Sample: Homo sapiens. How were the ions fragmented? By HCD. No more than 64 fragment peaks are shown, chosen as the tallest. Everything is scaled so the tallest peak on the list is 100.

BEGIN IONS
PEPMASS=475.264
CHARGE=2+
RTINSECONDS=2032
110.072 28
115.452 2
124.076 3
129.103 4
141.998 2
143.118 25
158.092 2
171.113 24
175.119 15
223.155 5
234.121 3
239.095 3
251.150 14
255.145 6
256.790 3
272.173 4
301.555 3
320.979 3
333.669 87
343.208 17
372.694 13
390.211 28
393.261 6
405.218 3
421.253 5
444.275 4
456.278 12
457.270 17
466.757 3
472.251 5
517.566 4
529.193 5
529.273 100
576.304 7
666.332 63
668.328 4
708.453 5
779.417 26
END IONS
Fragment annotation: 175.119 = y1 +R; 272.173 = y2 +P; 343.208 = y3 +A; 472.251 = y4 +E; 529.273 = y5 +G; 666.332 = y6 +H; 333.669 = y6^2; 779.417 = y7 +L; 390.211 = y7^2; 171.113 = b2 +AV; 421.253 = b4 +LH; 158.092 = y1-NH3; 255.145 = y2-NH3; 143.118 = a2; 393.261 = a4; 223.155 = internal LH-CO; 251.150 = internal LH; 110.072 = imm(H)
Top candidate: AVLHGEAPR
Chance of being right: 99%
Modifications: none; Calculated mass: 948.5141 Da; Matched intensity: 82%; Taxon: Homo sapiens; Residues whose order the peaks leave open: A1-V2